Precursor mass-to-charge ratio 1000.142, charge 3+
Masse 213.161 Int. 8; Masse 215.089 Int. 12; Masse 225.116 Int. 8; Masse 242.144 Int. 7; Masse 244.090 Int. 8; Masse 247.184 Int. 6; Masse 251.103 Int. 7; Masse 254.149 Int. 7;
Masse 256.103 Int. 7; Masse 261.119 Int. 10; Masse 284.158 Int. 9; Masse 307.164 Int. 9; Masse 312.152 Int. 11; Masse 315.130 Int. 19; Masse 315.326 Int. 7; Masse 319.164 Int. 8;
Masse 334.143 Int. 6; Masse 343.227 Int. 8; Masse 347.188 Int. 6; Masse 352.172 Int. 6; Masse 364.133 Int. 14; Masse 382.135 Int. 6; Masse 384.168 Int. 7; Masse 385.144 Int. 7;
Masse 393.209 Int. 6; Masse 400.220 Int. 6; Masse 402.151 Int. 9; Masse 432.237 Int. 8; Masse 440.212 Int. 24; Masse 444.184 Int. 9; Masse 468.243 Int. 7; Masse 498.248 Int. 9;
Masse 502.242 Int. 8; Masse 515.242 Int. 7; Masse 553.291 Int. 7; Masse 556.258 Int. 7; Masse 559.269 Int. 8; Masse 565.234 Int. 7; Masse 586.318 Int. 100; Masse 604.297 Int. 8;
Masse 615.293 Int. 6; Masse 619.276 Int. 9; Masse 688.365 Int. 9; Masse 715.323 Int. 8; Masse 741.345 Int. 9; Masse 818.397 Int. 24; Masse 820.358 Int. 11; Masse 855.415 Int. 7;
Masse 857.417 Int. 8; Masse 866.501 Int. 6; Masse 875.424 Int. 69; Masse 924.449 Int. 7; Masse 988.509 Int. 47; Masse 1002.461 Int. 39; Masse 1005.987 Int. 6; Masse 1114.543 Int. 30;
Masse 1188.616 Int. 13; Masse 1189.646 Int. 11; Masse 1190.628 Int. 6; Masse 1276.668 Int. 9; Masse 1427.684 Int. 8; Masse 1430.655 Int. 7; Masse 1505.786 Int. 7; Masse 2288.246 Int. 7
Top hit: GVFHGIEN(deam)FINEASYMSILGMTPGLGDK (55%); or GVFHGIENFIN(deam)EASYMSILGMTPGLGDK (10%)
Observed mass: 2997.404 Da
What each peak is for the leading candidate: int NE = 244.090, int SY = 251.103, int NEA = 315.130, y3 = 319.164, y4 = 432.237, int PGLGD = 440.212, b5 = 498.248, y6 = 586.318, b11²⁺ = 615.293, b13²⁺ = 715.323, y8 = 818.397, b8 = 855.415, y9-H2O = 857.417, y9 = 875.424, y10 = 988.509, b9 = 1002.461, y12 = 1188.616

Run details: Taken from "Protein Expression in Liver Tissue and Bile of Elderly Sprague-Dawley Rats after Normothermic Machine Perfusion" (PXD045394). The sample was obtained from Rattus norvegicus. The sample: strain: Sprague-Dawley; material: liver tissue. The digestion used trypsin. Spectra from impact II.